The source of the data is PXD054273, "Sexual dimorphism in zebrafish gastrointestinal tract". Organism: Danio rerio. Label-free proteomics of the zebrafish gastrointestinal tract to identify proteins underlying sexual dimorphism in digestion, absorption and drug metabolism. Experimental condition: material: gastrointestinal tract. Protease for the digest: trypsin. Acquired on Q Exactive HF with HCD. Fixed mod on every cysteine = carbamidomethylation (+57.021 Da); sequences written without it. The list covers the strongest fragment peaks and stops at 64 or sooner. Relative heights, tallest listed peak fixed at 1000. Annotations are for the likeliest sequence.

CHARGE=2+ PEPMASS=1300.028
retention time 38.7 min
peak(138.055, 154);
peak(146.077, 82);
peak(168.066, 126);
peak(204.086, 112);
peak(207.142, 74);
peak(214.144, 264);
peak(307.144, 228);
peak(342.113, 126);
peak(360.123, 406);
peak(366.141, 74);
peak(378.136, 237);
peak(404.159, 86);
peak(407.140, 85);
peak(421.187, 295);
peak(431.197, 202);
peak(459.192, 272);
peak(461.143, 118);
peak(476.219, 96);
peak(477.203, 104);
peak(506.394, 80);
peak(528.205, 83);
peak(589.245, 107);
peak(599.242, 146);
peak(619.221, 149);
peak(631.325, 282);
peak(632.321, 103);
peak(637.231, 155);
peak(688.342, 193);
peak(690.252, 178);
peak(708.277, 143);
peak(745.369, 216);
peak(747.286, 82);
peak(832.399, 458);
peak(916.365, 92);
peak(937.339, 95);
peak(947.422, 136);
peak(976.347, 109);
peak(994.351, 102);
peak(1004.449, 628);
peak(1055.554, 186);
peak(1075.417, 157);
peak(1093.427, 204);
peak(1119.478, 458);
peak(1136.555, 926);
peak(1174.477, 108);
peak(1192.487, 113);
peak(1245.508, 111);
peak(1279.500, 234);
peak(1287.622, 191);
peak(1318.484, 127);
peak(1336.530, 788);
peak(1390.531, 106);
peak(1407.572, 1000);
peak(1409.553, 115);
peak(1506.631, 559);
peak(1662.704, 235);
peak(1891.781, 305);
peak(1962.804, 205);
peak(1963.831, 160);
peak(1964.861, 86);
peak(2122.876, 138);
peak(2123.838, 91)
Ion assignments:
307.14: y(2) +CK
421.19: y(3) +N
631.33: y(5) +PL
688.34: y(6) +G
745.37: y(7) +G
832.40: y(8) +S
947.42: y(9) +D
1004.45: y(10) +G
1119.48: y(11) +N[Deamidated]
1279.50: y(12) +C
1336.53: y(13) +G
1407.57: y(14) +A
1506.63: y(15) +V
1662.70: y(17) +GV
1891.78: y(20) +GGD
1962.80: y(21) +A
2122.88: y(22) +C
378.14: b(3) +ETM[Oxidation]
477.20: b(4) +V
637.23: b(5) +C
708.28: b(6) +A
937.34: b(9) +GGD
994.35: b(10) +G
1093.43: b(11) +V
1192.49: b(12) +V
404.16: y(3)-NH3
1390.53: y(14)-NH3
360.12: b(3)-H2O
459.19: b(4)-H2O
619.22: b(5)-H2O
690.25: b(6)-H2O
747.29: b(7)-H2O
976.35: b(10)-H2O
1075.42: b(11)-H2O
1174.48: b(12)-H2O
1245.51: b(13)-H2O
407.14: int. M[Oxidation]VC
Top hit: ETM[Oxidation]VCAGGDGVVAGCN[Deamidated]GDSGGPLNCK - 0.99
Intensity explained: 70%; Bonds covered: 19 of 25; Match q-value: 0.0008; Taxon: Danio rerio; Precursor neutral mass: 2598.041 Da